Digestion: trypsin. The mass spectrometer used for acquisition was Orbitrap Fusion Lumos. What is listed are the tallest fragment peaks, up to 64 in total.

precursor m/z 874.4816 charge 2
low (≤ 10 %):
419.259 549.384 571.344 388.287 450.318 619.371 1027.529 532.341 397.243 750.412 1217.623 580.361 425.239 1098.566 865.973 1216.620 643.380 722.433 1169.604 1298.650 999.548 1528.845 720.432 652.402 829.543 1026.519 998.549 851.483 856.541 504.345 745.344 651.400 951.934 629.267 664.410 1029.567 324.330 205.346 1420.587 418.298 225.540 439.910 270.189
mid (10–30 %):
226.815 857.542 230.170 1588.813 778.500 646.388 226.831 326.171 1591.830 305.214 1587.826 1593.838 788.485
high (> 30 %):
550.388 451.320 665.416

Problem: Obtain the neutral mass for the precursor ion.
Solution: M = (m/z − 1.00728) × 2 = 1746.949 Da.

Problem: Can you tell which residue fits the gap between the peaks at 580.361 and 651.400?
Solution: The observed gap, 71.039, agrees with the residue mass of alanine (A), 71.037.

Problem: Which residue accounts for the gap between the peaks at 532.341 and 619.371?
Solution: The match is serine (S): gap 87.030, residue mass 87.032.

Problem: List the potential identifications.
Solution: [+304.2071]-NLSMFEAAEK[+304.2071]
Confidence: 99%

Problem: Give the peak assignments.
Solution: 451.32 -> y1 +K[+304.2071]; 580.36 -> y2 +E; 651.40 -> y3 +A; 722.43 -> y4 +A; 851.48 -> y5 +E; 998.55 -> y6 +F; 1216.62 -> y8 +SM; 419.26 -> b1 +[+304.2071]-N; 532.34 -> b2 +L; 619.37 -> b3 +S; 750.41 -> b4 +M; 1026.52 -> b6 +FE; 504.35 -> a2; 865.97 -> parent-NH3++; 305.21 -> tag ion; 1217.62 -> y8 13C

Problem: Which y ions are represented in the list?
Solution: y1, y2, y3, y4, y5, y6 and y8.

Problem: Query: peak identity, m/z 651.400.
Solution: That's y3 at m/z 651.400, in other words the last 3 residues (AEK), charge 1+.

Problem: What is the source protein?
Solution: DNA 3'-5' helicase (pcrA, Q6MI36), residues 441 to 450.

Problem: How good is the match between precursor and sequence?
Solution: The calculated m/z equals 874.4809; accordingly, the error equals +0.9 ppm.